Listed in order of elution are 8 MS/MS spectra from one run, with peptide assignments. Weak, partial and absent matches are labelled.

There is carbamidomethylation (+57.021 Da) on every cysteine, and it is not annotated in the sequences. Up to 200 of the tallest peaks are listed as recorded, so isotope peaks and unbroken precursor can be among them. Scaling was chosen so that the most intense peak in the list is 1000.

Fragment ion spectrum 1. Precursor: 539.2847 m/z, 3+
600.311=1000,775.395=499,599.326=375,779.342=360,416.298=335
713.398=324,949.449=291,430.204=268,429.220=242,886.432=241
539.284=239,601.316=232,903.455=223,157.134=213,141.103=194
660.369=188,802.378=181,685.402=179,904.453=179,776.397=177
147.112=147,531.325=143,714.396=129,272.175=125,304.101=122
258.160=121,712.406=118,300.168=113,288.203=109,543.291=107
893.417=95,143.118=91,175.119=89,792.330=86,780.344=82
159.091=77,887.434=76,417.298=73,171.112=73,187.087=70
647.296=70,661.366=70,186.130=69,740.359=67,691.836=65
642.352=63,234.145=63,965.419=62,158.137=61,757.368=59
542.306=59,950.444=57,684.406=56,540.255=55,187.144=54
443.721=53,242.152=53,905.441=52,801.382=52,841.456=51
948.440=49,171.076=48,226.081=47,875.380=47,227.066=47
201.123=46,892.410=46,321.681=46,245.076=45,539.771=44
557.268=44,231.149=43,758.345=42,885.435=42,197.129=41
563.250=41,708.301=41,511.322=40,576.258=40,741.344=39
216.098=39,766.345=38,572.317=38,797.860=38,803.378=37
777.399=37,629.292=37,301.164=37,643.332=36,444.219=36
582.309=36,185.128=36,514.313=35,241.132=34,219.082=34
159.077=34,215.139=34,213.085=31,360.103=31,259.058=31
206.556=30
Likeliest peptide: RSGQ[Deamidated]LGLQDEDLRK
Chance of being right: 85%
Other possibilities: another sequence or form - 15%
Molecular formula: C66H114N22O25
Calculated monoisotopic mass: 1614.8325 Da
Precursor error: -0.2 ppm
Species: Bos taurus
Neutral mass: 1614.832 Da
Stretches of unproven order: R1-G3, L12-R13
Interpreted peaks:
600.311 → b6
775.395 → y6
416.298 → y3
713.398 → b7
430.204 → b4
886.432 → y7-NH3
539.284 → precursor³⁺
601.316 → b6+i
903.455 → y7
660.369 → y5
685.402 → a7
904.453 → y7+i
776.397 → y6+i
147.112 → y1
531.325 → y4
714.396 → b7+i
543.291 → b5
143.118 → int(LG-CO)
887.434 → y7-NH3+i
417.298 → y3+i
171.112 → int(LG)
642.352 → y5-H2O
443.721 → y7-NH3²⁺
242.152 → int(LQ)
841.456 → b8
227.066 → int(DE-H2O)
321.681 → y5-H2O²⁺
245.076 → int(DE)
885.435 → y7-H2O
572.317 → a6
777.399 → y6+2i
301.164 → b3
643.332 → y5-NH3
444.219 → y7-NH3²⁺+i
582.309 → b6-H2O
360.103 → int(DED)

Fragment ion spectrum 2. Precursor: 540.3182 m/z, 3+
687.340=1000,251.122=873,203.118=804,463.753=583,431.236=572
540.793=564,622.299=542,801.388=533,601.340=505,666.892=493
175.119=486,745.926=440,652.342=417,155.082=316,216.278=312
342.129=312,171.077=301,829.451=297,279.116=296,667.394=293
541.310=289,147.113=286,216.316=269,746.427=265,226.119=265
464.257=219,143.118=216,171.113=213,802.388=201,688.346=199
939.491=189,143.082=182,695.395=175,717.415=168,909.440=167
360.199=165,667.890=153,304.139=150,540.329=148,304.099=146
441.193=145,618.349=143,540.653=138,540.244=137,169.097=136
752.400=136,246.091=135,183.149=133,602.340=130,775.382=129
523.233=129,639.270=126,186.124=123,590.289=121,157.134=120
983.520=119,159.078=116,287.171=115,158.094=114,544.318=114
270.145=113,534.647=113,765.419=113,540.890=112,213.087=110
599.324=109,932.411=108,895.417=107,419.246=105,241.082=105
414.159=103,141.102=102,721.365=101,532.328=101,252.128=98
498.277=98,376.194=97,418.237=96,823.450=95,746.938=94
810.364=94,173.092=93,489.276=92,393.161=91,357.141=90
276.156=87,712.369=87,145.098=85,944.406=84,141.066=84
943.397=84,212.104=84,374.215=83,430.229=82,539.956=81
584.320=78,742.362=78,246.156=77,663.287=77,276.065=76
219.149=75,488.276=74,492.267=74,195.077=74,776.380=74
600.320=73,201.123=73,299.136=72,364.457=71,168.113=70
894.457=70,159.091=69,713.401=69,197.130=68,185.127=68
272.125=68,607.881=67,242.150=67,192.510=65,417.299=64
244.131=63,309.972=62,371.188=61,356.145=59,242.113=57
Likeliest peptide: KGTPLLTRPAPPGASR
Chance of being right: 80%
Other possibilities: another sequence or form - 20%
Neutral mass: 1617.933 Da
Interpreted peaks:
666.892 → y13²⁺
175.119 → y1
745.926 → y15²⁺
667.394 → y13²⁺+i
746.427 → y15²⁺+i
717.415 → y14²⁺
169.097 → b2-NH3
752.400 → y8
186.124 → b2
287.171 → b3
158.094 → y1-NH3
270.145 → b3-NH3
534.647 → precursor-NH3³⁺
584.320 → y6
168.113 → b2-H2O
244.131 → y5²⁺

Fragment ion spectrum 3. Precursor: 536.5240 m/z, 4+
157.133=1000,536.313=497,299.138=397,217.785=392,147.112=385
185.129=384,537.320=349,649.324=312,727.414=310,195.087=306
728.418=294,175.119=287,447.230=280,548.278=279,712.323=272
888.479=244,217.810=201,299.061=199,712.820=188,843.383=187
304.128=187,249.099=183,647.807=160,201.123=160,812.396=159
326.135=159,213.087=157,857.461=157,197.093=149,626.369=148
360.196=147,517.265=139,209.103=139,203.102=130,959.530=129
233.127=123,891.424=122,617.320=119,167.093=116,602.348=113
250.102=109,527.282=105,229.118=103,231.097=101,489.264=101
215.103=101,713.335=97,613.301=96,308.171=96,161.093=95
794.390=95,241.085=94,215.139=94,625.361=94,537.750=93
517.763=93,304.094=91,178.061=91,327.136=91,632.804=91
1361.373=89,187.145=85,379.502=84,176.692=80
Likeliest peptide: GHLSRPEAQGLSPYTTSANR isolated at M+1
Chance of being right: 99%
Other possibilities: none
Molecular formula: C90H144N30O31
Calculated monoisotopic mass: 2141.0614 Da
Species: Bos taurus
Neutral mass: 2142.067 Da (M+1 peak)
Stretches of unproven order: G1-H2, S4-G10, L11-S12, A18-N19
Interpreted peaks:
649.324 → y6
195.087 → b2
175.119 → y1
447.230 → y4
548.278 → y5
812.396 → y7
360.196 → y3
517.265 → b10²⁺
891.424 → y8-H2O
617.320 → b12²⁺
167.093 → a2
308.171 → b3
517.763 → b10²⁺+i

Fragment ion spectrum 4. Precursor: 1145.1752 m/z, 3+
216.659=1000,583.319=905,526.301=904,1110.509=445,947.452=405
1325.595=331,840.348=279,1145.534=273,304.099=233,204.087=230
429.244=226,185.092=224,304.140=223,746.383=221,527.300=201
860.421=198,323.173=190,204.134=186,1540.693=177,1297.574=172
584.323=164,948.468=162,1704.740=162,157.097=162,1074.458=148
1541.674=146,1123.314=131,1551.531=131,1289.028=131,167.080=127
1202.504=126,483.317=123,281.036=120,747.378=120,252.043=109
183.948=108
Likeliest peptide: PSYGSGYQPHQGQQQSYSQSQYSNYGPPQGK
Chance of being right: 90%
Other possibilities: none
Molecular formula: C149H209N43O52
Calculated monoisotopic mass: 3432.5032 Da
Precursor error: +0.2 ppm
Species: Bos taurus
Neutral mass: 3432.504 Da
Stretches of unproven order: P1-S2, Y3-Q8, P9-H10, G12-Y17, S18-Q19, S20-Q21, P28-Q29, G30-K31
Interpreted peaks:
583.319 → y6
526.301 → y5
1110.509 → y10
947.452 → y9
1325.595 → y12
840.348 → b8
429.244 → y4
185.092 → b2
746.383 → y7
527.300 → y5+i
860.421 → y8
204.134 → y2
1540.693 → y14
1297.574 → y23²⁺
584.323 → y6+i
157.097 → a2
1074.458 → b10
167.080 → b2-H2O
1202.504 → b11

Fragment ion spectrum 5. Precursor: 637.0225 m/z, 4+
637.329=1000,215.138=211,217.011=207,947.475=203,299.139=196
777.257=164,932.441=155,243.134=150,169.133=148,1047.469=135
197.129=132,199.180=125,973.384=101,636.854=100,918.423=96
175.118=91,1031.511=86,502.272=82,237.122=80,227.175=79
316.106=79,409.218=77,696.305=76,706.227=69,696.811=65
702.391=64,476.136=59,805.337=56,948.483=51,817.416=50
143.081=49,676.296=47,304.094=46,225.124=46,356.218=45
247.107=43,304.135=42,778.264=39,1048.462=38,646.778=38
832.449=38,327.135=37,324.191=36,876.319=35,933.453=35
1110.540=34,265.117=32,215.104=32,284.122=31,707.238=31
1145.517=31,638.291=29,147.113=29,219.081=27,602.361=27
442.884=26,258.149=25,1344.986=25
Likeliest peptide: VPGCAHHADSLYTYPVATECHC
Chance of being right: 90%
Other possibilities: none
Molecular formula: C108H157N31O35S3
Calculated monoisotopic mass: 2544.0620 Da
Precursor error: -0.5 ppm
Species: Bos taurus
Neutral mass: 2544.061 Da
Specificity: one end was not made by the enzyme
Stretches of unproven order: V1-P2, G3-L11, Y12-Y14, T18-E19, H21-C22
Interpreted peaks:
777.257 → y6
169.133 → a2
197.129 → b2
973.384 → y8
316.106 → y2
696.305 → b13-H2O²⁺
706.227 → y5
696.811 → b13-H2O²⁺+i
476.136 → y3
778.264 → y6+i
876.319 → y7
1145.517 → b11

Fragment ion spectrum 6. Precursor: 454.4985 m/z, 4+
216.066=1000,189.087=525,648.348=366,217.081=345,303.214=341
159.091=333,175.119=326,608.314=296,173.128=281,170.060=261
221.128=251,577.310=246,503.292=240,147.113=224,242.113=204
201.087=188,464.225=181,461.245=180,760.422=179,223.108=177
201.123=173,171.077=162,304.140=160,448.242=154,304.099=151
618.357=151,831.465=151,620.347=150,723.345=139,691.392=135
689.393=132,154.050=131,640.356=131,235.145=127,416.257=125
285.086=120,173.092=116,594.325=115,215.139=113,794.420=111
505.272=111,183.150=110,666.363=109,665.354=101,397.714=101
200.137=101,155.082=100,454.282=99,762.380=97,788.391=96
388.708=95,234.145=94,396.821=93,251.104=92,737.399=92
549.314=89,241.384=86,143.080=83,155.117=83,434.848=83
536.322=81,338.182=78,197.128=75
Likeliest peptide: YRSGLAASLTGPHSIAGR isolated at M+1
Chance of being right: 99%
Other possibilities: none
Molecular formula: C78H128N26O24
Calculated monoisotopic mass: 1812.9595 Da
Species: Bos taurus
Neutral mass: 1813.965 Da (M+1 peak)
Stretches of unproven order: Y1-G4, A7-L9, I15-G17
Interpreted peaks:
648.348 → b6
175.119 → y1
577.310 → b5
503.292 → y5
464.225 → b4
448.242 → y9²⁺
620.347 → a6
640.356 → y6
416.257 → y4
794.420 → y8
397.714 → y8²⁺
788.391 → b8-H2O
388.708 → y8-H2O²⁺
737.399 → y7
549.314 → a5
338.182 → int(HSI)

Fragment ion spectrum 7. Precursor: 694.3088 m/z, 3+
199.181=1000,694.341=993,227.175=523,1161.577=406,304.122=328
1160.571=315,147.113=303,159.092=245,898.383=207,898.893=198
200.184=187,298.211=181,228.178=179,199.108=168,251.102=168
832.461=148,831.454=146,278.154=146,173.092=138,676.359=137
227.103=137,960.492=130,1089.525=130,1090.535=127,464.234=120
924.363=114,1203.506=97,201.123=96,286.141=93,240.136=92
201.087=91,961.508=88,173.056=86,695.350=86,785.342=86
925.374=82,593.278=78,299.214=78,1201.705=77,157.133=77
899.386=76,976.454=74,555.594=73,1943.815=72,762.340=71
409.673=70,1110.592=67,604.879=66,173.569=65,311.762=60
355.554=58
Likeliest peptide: GDLPESSRDSLSEDEWMK
Chance of being right: 90%
Other possibilities: none
Molecular formula: C86H133N23O35S
Calculated monoisotopic mass: 2079.9055 Da
Precursor error: -0.5 ppm
Species: Bos taurus
Neutral mass: 2079.905 Da
Specificity: one end was not made by the enzyme
Stretches of unproven order: G1-D2, P4-E5, S6-L11, S12-D14
Interpreted peaks:
147.113 → y1
159.092 → imm. W
898.383 → y15²⁺
278.154 → y2
464.234 → y3
924.363 → y7
286.141 → b3
173.056 → b2
785.342 → y13²⁺
925.374 → y7+i
593.278 → y4

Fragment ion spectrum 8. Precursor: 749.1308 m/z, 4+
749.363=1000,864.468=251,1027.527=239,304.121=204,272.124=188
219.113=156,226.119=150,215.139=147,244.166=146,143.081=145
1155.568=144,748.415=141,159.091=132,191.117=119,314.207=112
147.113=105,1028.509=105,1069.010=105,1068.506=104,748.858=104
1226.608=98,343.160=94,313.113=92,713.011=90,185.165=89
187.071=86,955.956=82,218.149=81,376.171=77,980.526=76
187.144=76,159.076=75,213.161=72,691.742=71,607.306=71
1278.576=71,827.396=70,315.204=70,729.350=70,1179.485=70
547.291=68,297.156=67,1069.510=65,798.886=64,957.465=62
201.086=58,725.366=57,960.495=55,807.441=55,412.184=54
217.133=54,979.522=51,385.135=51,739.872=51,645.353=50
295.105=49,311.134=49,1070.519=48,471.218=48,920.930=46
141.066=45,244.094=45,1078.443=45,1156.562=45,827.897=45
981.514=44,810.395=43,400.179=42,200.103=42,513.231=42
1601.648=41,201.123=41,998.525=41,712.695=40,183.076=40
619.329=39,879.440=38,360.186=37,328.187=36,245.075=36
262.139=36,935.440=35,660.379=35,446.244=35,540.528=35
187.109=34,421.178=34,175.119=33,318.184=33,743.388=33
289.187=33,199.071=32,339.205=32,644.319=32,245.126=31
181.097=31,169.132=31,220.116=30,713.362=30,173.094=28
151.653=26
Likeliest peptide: ADGSVTLVLPQAWGPASSHREPQPYEAK isolated at M+2
Chance of being right: 90%
Other possibilities: none
Molecular formula: C133H203N37O42
Calculated monoisotopic mass: 2990.4886 Da
Neutral mass: 2992.494 Da (M+2 peak)
Stretches of unproven order: A1-D2, S4-L7, P10-Q11, A12-W13, P15-Q23, P24-E26
Interpreted peaks:
159.091 → imm. W
147.113 → y1
1069.010 → y19²⁺+i
1068.506 → y19²⁺
313.113 → b4-H2O
187.071 → b2
955.956 → y17²⁺
218.149 → y2
159.076 → a2
607.306 → y5
827.396 → y15²⁺
1069.510 → y19²⁺+2i
798.886 → y14²⁺
412.184 → b5-H2O
244.094 → b3
827.897 → y15²⁺+i
513.231 → b6-H2O
201.123 → y2-NH3
743.388 → b8
644.319 → b7

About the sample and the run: Sample origin: Bos taurus. The proteins had been digested by trypsin. The instrument in this experiment was Q Exactive HF; ions were fragmented by HCD.